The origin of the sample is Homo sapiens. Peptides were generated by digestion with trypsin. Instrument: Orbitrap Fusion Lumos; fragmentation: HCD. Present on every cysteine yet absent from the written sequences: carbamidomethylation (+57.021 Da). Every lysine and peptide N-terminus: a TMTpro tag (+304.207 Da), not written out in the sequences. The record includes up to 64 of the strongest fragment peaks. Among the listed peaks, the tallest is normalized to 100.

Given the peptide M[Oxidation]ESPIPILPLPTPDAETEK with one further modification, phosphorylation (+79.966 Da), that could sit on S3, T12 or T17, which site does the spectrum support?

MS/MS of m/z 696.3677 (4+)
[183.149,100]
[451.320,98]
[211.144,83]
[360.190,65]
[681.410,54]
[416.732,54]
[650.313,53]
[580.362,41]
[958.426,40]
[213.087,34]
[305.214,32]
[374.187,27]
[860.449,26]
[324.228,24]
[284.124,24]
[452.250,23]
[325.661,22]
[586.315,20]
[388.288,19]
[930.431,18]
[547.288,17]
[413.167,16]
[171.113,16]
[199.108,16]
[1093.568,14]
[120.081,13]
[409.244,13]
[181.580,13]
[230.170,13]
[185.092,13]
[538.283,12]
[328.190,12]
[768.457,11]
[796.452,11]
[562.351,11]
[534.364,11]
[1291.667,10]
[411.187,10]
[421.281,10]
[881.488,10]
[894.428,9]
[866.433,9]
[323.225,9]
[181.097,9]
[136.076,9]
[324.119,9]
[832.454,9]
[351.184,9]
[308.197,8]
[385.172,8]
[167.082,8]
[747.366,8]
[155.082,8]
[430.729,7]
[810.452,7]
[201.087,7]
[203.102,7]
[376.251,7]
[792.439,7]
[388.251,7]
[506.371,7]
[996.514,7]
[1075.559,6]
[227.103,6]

The position is S3, as in M[Oxidation]ES[Phospho]PIPILPLPTPDAETEK. Ion(s) b5 at 958.426 and y9 at 1291.667: match for S3, no match for T12. y7^2+ at 547.288, y3 at 681.410 and b5 at 958.426 can be matched with the modification on S3, but not with it on T17.

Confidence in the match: 99%
Interpreted peaks: 284.124 PDA internal; 305.214 cleaved tag; 308.197 PIP internal; 324.228 IPI internal; 385.172 TPDA internal; 409.244 PLPT internal; 411.187 PTPD internal; 413.167 PDAE internal; 421.281 PIPI internal; 451.320 y1; 452.250 b1; 534.364 PIPIL internal; 538.283 y7-H2O^2+; 547.288 y7^2+; 562.351 y2-H2O; 580.362 y2; 650.313 b3-H3PO4; 681.410 y3; 747.366 b4-H3PO4; 792.439 y4-H2O; 810.452 y4; 860.449 b5-H3PO4; 881.488 y5; 894.428 b5-CH4SO; 930.431 a5; 958.426 b5; 996.514 y6; 1075.559 y7-H2O; 1093.568 y7; 1291.667 y9